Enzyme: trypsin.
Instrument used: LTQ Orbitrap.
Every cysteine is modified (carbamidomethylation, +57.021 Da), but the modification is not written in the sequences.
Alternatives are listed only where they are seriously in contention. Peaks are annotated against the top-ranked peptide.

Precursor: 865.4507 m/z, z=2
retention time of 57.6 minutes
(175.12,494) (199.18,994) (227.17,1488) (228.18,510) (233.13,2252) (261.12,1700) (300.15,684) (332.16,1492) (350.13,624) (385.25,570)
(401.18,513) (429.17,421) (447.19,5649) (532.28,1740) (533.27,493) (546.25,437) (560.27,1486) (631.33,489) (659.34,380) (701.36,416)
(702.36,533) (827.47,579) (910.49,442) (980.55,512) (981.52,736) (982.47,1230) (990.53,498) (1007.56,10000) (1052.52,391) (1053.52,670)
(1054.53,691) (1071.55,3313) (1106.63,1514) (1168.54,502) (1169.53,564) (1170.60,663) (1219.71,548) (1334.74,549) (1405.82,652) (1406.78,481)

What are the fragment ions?
175.12  y1
385.25  y3
827.47  y8
1071.55  y10
261.12  b2
332.16  b3
447.19  b4
560.27  b5
659.34  b6
1007.56  y10-CH4SO
1054.53  y10-NH3
1106.63  y11-CH4SO
1219.71  y12-CH4SO
1334.74  y13-CH4SO
429.17  b4-H2O
233.13  a2
300.15  internal ADI
350.13  internal YAD
401.18  internal VPM[+15.9949]G

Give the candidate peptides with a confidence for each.
PYADIVPM[+15.9949]GASVQPLR
Assignment confidence: 99%

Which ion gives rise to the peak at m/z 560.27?
The ion b5 gives the peak at m/z 560.27; it corresponds to the first 5 residues (PYADI), charge 1+.

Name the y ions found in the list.
y1, y3, y8 and y10.

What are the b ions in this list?
b2, b3, b4, b5 and b6.

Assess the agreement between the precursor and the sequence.
The m/z should be 865.4507 in theory, so the error is 0.0 ppm.